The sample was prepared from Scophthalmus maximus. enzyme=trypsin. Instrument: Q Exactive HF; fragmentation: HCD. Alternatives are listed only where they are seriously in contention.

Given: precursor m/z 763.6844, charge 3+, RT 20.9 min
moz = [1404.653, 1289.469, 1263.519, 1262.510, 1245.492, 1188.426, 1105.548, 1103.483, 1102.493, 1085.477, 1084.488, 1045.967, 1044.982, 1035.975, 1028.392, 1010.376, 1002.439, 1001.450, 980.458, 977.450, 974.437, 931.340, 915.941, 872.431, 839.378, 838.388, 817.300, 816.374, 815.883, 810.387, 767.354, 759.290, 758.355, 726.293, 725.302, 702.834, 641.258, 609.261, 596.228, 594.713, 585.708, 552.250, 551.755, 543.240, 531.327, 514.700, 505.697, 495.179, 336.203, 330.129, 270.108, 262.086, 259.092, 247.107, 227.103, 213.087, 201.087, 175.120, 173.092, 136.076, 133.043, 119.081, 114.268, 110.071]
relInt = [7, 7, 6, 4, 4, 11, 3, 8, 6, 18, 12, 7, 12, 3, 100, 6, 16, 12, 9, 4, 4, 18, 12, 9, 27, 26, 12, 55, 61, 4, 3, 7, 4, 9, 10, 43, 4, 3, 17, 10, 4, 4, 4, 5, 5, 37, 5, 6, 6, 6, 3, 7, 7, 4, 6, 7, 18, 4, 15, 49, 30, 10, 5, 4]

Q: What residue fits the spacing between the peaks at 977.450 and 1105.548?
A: For a gap of 128.098, the match is lysine (K), with residue mass 128.095.

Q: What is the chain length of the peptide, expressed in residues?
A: Residue count: 21.

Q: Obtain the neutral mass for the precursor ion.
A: With 1.00728 as the proton mass, (m/z − 1.00728) × 3 = 2288.031 Da.

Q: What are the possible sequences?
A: AEEESLPEPSDKDESDAATLR (prob. 99%)

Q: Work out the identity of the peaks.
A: 173.092 a2; 175.120 y1; 201.087 b2; 330.129 b3; 531.327 y5; 543.240 internal PSDKD; 702.834 y13^2; 758.355 y14-H2O^2; 767.354 y14^2; 815.883 y15^2; 872.431 y16^2; 915.941 y17^2; 977.450 y9; 980.458 y18^2; 1035.975 y19-H2O^2; 1044.982 y19^2; 1105.548 y10; 1404.653 y13

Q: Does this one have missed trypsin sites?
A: n = 1; after K12.

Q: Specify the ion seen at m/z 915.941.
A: The signal at m/z 915.941 corresponds to y17^2, namely the last 17 residues (SLPEPSDKDESDAATLR), charge 2+.

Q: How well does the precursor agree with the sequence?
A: With a calculated m/z of 763.6837, the error comes to +1.0 ppm.